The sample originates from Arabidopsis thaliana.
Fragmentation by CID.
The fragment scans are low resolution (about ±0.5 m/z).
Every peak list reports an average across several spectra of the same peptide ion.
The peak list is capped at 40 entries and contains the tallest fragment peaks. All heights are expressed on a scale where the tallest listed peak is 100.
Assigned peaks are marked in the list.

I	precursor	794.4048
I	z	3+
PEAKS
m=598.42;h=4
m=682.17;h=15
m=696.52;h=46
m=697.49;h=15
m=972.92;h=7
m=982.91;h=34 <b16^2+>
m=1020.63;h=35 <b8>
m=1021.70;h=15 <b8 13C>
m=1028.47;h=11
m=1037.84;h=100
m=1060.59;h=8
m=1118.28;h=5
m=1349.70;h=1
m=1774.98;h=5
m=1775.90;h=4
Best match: [iTRAQ8plex]-GSNITGADFTDVPLRDDQR
Chance of being right: 60%